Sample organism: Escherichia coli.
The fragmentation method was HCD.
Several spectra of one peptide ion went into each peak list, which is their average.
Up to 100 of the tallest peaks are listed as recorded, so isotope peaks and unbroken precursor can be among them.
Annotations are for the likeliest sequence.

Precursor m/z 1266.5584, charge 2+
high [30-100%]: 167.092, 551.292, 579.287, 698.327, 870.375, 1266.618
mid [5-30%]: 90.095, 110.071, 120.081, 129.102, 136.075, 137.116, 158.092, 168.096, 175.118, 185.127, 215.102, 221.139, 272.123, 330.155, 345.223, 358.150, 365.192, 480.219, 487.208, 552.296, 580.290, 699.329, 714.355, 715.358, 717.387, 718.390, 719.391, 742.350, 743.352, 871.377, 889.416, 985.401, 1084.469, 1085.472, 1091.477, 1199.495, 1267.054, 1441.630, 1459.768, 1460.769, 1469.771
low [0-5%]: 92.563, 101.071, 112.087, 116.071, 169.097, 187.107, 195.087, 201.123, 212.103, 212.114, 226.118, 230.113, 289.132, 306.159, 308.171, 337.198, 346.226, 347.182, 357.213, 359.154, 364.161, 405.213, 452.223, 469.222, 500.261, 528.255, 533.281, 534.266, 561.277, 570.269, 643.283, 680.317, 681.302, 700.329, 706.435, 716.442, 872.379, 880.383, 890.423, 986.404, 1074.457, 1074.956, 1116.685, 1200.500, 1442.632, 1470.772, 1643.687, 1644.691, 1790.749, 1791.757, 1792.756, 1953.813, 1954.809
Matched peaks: 175.118 (y1 +R) | 306.159 (y2 +M) | 469.222 (y3 +Y) | 570.269 (y4 +T) | 698.327 (y5 +Q) | 870.375 (y7 +GD) | 985.401 (y8 +D) | 1084.469 (y9 +V) | 1199.495 (y10 +D) | 1441.630 (y12 +NK) | 1643.687 (y14 +SD) | 1790.749 (y15 +F) | 1953.813 (y16 +Y) | 1074.457 (y17^2+ +H[+57.0215]) | 215.102 (b2 +VD) | 272.123 (b3 +G) | 579.287 (b5 +LH[+57.0215]) | 742.350 (b6 +Y) | 889.416 (b7 +F) | 1091.477 (b9 +SD) | 158.092 (y1-NH3) | 289.132 (y2-NH3) | 680.317 (y5-H2O) | 681.302 (y5-NH3) | 561.277 (b5-H2O) | 187.107 (a2) | 551.292 (a5) | 714.355 (a6) | 212.103 (int QT-H2O) | 230.113 (int QT) | 308.171 (int LH[+57.0215]) | 330.155 (int H[+57.0215]Y-CO) | 358.150 (int H[+57.0215]Y) | 365.192 (int GLH[+57.0215]) | 480.219 (int DGLH[+57.0215]) | 528.255 (int GLH[+57.0215]Y) | 101.071 (Q immonium) | 110.071 (H immonium) | 112.087 (R-NH3 immonium) | 120.081 (F immonium) | 136.075 (Y immonium) | 359.154 (int H[+57.0215]Y isotope) | 552.296 (a5 isotope) | 580.290 (b5 isotope) | 699.329 (y5 isotope) | 700.329 (y5 2nd isotope) | 715.358 (a6 isotope) | 743.352 (b6 isotope) | 871.377 (y7 isotope) | 872.379 (y7 2nd isotope) | 890.423 (b7 isotope) | 986.404 (y8 isotope) | 1074.956 (y17^2+ isotope) | 1085.472 (y9 isotope) | 1200.500 (y10 isotope) | 1442.632 (y12 isotope) | 1644.691 (y14 isotope) | 1791.757 (y15 isotope) | 1792.756 (y15 2nd isotope) | 1954.809 (y16 isotope)
Suggested sequence: VDGLH[+57.0215]YFSDNKDVDGDQTYMR [0.95]
Formula: C108H158N30O39S | Intensity explained: 60% | Backbone bonds with an ion: 16 of 20 | Taxon: Escherichia coli | Order not fixed by the main ion series: V1-D2, S8-D9, N10-K11, G15-D16